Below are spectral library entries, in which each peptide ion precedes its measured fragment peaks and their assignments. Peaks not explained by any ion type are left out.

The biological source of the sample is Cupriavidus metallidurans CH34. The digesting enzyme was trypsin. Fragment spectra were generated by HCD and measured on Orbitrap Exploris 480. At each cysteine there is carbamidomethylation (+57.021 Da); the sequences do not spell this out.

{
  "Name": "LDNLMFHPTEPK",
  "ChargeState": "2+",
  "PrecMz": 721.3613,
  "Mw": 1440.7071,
  "mz": [200.139, 201.124, 226.155, 228.133, 229.118, 230.077, 235.117, 244.165, 285.136, 315.166, 325.149, 343.161, 355.197, 359.175, 373.208, 416.174, 428.253, 456.247, 465.208, 553.299, 571.308, 607.308, 690.356, 708.366, 843.423, 855.435, 871.414, 986.476, 1099.562, 1198.560],
  "height": [190, 371, 173, 121, 503, 122, 82, 999, 129, 99, 68, 742, 155, 68, 48, 148, 162, 198, 96, 88, 921, 50, 145, 186, 81, 316, 91, 325, 117, 68],
  "ion": ["internal-NL-28", "a2", "y2-18", "internal-NL", "b2", "internal-DN", "internal-HP", "y2", "internal-FH", "a3", "b3-18", "b3", "y3-18", "internal-NLM", "y3", "internal-MFH", "a4", "b4", "internal-HPTE", "y5-18", "y5", "y10(2+)", "y6-18", "y6", "a7", "y7", "b7", "y8", "y9", "b10"]
}
Confidence in the match: near certain